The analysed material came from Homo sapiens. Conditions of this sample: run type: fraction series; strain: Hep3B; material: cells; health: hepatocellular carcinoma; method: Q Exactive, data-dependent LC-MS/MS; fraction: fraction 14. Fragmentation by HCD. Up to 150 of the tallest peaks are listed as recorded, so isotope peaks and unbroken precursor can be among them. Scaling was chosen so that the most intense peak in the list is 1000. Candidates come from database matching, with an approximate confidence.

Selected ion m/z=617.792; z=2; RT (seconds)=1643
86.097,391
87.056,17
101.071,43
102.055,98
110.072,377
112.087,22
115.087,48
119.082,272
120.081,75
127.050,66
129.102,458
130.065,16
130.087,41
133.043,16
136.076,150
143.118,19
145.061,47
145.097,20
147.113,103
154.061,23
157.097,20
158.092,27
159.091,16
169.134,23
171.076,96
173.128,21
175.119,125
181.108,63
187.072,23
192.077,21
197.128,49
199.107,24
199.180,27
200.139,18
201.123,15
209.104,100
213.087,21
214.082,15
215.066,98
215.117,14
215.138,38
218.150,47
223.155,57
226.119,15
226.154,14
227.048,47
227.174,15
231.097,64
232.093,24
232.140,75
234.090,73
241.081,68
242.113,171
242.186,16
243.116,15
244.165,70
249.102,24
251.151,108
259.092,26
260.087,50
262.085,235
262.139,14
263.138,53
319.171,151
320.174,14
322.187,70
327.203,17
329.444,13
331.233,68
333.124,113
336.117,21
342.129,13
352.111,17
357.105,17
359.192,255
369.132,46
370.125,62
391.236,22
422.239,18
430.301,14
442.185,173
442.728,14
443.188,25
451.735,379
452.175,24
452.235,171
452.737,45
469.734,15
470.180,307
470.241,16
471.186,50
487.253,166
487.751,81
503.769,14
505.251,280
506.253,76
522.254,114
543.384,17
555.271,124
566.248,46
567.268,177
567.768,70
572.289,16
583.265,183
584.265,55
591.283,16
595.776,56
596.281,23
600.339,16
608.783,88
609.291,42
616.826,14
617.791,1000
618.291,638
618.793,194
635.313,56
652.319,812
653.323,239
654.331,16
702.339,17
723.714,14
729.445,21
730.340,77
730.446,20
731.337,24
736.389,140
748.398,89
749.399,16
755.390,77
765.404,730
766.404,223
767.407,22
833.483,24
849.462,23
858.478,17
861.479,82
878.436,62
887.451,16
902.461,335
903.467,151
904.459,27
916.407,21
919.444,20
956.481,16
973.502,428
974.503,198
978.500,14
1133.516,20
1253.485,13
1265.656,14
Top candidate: TC(cam)AHLFWSGR
Confidence: almost certain
Modified residues: carbamidomethylation on C2; Cleavages seen: 9 of 9; Species: Homo sapiens; Precursor neutral mass: 1233.569 Da
Peaks accounted for: L/I immonium = 86.097 | H immonium = 110.072 | R-NH3 immonium = 112.087 | F immonium = 120.081 | internal-SG-H2O = 127.050 | C(cam) immonium = 133.043 | internal-SG = 145.061 | y1-NH3 = 158.092 | W immonium = 159.091 | y1 = 175.119 | internal-AH-CO = 181.108 | internal-AH = 209.104 | internal-HL-CO = 223.155 | y2 = 232.140 | a2 = 234.090 | internal-HL = 251.151 | b2 = 262.085 | y3 = 319.171 | y3 M+1 = 320.174 | internal-AHL = 322.187 | b3 = 333.124 | internal-C(cam)AH = 369.132 | a4 = 442.185 | y7-H2O 2+ = 442.728 | a4 M+1 = 443.188 | y7 2+ = 451.735 | b4-H2O = 452.175 | y7 2+ M+1 = 452.235 | y7 2+ M+2 = 452.737 | b4 = 470.180 | b4 M+1 = 471.186 | y8 2+ = 487.253 | y8 2+ M+1 = 487.751 | y4 = 505.251 | y4 M+1 = 506.253 | a5 = 555.271 | y9 2+ = 567.268 | y9 2+ M+1 = 567.768 | b5 = 583.265 | b5 M+1 = 584.265 | prec-H2O 2+ = 608.783 | prec 2+ = 617.791 | prec 2+ M+1 = 618.291 | prec 2+ M+2 = 618.793 | y5 = 652.319 | y5 M+1 = 653.323 | y5 M+2 = 654.331 | a6 = 702.339 | b6 = 730.340 | b6 M+1 = 731.337 | y6 = 765.404 | y6 M+1 = 766.404 | y6 M+2 = 767.407 | y7 = 902.461 | y7 M+1 = 903.467 | b7 = 916.407 | y8-NH3 = 956.481 | y8 = 973.502 | y8 M+1 = 974.503